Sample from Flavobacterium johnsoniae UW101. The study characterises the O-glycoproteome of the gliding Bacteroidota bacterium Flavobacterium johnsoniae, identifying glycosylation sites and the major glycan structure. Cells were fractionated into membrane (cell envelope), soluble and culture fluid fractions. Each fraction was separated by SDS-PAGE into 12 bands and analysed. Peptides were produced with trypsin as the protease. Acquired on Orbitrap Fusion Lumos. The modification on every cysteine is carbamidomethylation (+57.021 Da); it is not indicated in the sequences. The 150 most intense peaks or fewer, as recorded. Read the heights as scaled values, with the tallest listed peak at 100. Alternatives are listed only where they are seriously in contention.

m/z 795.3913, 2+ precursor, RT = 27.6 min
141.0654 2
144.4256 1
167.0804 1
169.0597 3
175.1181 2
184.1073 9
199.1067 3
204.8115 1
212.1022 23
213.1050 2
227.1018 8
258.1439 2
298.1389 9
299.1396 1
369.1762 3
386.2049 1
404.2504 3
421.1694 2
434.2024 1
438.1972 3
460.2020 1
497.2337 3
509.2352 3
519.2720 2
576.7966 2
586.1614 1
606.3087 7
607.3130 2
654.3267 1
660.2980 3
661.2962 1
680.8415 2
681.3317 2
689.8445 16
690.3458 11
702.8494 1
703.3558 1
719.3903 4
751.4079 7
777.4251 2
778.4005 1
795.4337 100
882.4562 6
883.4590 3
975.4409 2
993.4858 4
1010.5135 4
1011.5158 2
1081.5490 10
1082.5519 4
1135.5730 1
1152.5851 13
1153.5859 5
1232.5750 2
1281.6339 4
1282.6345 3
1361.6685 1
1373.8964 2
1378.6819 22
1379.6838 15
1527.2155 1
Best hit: [Delta:H(2)C(2)]-ANPEAAQYISDKEK (confidence 0.70)
Annotation: b2 at 212.1022, y12 at 1378.6819, y12²⁺ at 689.8445, y12 isotope at 1379.6838, y10 at 1152.5851, y12²⁺ isotope at 690.3458, y9 at 1081.5490, a2 at 184.1073, internal PEA at 298.1389, internal PE at 227.1018, y5 at 606.3087, y7 at 882.4562, y10 isotope at 1153.5859, y6 at 719.3903, y8 at 1010.5135, y11 at 1281.6339, y9 isotope at 1082.5519, y8-NH3 at 993.4858, internal PEAA at 369.1762, y3 at 404.2504, y7 isotope at 883.4590, internal PEAAQ at 497.2337, b4 at 438.1972, internal PE-CO at 199.1067, b5 at 509.2352, y11 isotope at 1282.6345, internal PEAAQY at 660.2980, y10²⁺ at 576.7966, y8 isotope at 1011.5158, y5 isotope at 607.3130, y2-H2O at 258.1439, y4 at 519.2720, y12-H2O²⁺ at 680.8415, b4-NH3 at 421.1694, y12-NH3²⁺ at 681.3317, b2 isotope at 213.1050, internal SDKE at 460.2020, internal PEAAQY isotope at 661.2962, internal AAQY at 434.2024, internal PEA isotope at 299.1396